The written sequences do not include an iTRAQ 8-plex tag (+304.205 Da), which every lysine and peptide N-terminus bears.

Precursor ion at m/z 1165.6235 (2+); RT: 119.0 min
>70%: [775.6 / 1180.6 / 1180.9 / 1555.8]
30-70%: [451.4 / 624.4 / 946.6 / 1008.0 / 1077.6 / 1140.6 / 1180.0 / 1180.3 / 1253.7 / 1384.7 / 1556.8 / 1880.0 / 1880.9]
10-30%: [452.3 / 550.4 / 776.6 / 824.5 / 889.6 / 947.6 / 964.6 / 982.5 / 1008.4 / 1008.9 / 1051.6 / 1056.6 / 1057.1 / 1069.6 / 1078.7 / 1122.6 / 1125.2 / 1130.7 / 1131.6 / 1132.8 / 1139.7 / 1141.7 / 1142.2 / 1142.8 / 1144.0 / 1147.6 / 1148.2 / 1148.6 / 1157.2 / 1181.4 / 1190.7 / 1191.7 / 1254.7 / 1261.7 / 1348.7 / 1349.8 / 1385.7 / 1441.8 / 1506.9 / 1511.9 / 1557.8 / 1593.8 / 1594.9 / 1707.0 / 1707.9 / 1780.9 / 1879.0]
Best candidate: FGDLSSASAIMGNPQVK (confidence 99%)
Elemental formula: C88[13C]14H168N26[15N]2O31S
Calculated monoisotopic mass: 2329.2561 Da
Precursor mass error: -10.2 ppm
Intensity explained: 67%
Backbone bonds with an ion: 13 of 16
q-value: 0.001
Protein: Hemoglobin subunit beta-2 (P11517)
Position in protein: 46-62
Neutral mass: 2329.232 Da
Stretches of unproven order: G2-D3, S6-A7, P14-Q15
Identified fragments: 451.4 (y1), 452.3 (b1), 550.4 (y2), 624.4 (b3), 775.6 (y4), 776.6 (y4 M+1), 824.5 (b5), 889.6 (y5), 946.6 (y6), 947.6 (y6 M+1), 964.6 (b7-H2O), 982.5 (b7), 1051.6 (b8-H2O), 1069.6 (b8), 1077.6 (y7), 1078.7 (y7 M+1), 1122.6 (b9-H2O), 1140.6 (b9), 1141.7 (b9 M+1), 1190.7 (y8), 1191.7 (y8 M+1), 1253.7 (b10), 1254.7 (b10 M+1), 1261.7 (y9), 1348.7 (y10), 1349.8 (y10 M+1), 1384.7 (b11), 1385.7 (b11 M+1), 1441.8 (b12), 1506.9 (y12), 1555.8 (b13), 1556.8 (b13 M+1), 1593.8 (y13), 1707.0 (y14), 1707.9 (y14 M+1), 1780.9 (b15), 1879.0 (y16), 1880.0 (b16), 1880.9 (b16 M+1)

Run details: The sample was taken from Rattus norvegicus. The sample: strain: Sprague Dawley; material: primary neonatal cardiomyocytes; treatment: anti-Flag immunoprecipitation; medium: DMEM/F12 with 10% fetal bovine serum; mixed conditions: 3 Flag-MEF2A transfected and 3 non-transfected control IPs. Protease used: trypsin. MS/MS on Orbitrap Fusion, fragmentation by CID. Fragment masses are of low resolution, good to about 0.5 m/z.